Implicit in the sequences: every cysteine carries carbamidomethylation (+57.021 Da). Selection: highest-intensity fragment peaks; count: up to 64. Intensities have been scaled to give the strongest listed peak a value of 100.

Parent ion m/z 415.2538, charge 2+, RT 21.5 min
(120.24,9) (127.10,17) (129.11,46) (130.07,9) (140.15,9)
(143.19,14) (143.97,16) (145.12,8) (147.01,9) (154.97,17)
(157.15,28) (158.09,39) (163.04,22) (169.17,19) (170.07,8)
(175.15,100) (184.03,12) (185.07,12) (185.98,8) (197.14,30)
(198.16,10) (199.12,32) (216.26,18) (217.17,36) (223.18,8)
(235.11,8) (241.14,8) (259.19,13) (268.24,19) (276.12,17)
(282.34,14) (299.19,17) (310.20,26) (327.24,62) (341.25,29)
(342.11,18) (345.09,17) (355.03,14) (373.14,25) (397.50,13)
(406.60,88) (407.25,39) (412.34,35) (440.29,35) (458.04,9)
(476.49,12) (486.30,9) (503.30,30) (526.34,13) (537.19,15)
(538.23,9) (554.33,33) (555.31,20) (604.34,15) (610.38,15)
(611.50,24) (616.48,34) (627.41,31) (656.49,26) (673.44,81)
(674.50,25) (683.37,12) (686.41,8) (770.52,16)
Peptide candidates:
1. RGIINTR (99%)
Molecular formula: C34H64N14O10 | Calculated monoisotopic mass: 828.4930 Da | Error: +0.1 ppm | Matched intensity: 46% | Bond coverage: 6 of 6 | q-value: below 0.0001 | Taxon: Mycolicibacterium smegmatis | Precursor neutral mass: 828.493 Da
Peaks accounted for: [(175.15, "y(1)"), (276.12, "y(2)"), (503.30, "y(4)"), (616.48, "y(5)"), (673.44, "y(6)"), (327.24, "b(3)"), (440.29, "b(4)"), (554.33, "b(5)"), (157.15, "y(1)-H2O"), (259.19, "y(2)-NH3"), (486.30, "y(4)-NH3"), (197.14, "b(2)-NH3"), (310.20, "b(3)-NH3"), (129.11, "a(1)"), (299.19, "a(3)"), (406.60, "precursor-H2O 2+"), (674.50, "y(6) 13C")]

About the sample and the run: The origin of the sample is Mycolicibacterium smegmatis. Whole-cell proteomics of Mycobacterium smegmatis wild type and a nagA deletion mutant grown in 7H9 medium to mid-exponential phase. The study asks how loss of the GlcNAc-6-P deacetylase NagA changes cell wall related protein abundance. The sample: material: whole cells; medium: Middlebrook 7H9; time: mid-exponential phase (OD600 0.8); genotype: wild type. The protease here was trypsin. Note that the instrument was Orbitrap Fusion. Expect fragment mass errors of up to 0.5 m/z.